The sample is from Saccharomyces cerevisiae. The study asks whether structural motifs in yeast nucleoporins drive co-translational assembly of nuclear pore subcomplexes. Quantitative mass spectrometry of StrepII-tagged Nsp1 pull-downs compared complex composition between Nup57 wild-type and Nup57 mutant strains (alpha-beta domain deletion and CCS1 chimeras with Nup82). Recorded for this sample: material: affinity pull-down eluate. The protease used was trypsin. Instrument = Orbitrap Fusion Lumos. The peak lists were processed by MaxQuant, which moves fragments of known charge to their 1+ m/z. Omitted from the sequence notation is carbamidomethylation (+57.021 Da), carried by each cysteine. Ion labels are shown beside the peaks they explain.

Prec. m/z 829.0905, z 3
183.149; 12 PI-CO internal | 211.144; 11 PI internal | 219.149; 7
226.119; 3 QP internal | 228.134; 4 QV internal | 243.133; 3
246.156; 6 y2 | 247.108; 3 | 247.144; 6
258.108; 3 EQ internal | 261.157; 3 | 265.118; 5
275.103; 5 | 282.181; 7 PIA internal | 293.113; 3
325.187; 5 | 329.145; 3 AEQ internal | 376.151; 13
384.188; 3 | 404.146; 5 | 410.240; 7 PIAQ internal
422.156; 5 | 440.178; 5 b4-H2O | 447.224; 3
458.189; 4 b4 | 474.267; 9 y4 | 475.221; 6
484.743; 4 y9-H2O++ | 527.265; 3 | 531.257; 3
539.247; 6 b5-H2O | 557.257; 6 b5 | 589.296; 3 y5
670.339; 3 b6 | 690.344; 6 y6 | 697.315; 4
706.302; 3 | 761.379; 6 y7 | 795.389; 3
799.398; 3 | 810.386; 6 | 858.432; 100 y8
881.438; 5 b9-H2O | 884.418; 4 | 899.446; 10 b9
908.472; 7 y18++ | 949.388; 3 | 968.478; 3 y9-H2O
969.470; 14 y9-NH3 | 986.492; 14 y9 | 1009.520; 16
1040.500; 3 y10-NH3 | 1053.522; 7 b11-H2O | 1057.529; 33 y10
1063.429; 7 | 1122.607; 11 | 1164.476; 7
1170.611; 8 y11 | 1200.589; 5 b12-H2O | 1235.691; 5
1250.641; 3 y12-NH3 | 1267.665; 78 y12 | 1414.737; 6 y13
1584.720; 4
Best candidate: EAEQVLSAAATFPIAQPATDVEAR, 0.99
Molecular formula: C108H173N29O38
Explained intensity: 72%
Bonds covered: 15 of 23
Peptide ends: one end was not made by the enzyme
Residues whose order the peaks leave open: E1-Q4, S7-A9, A10-T11, V21-E22, A23-R24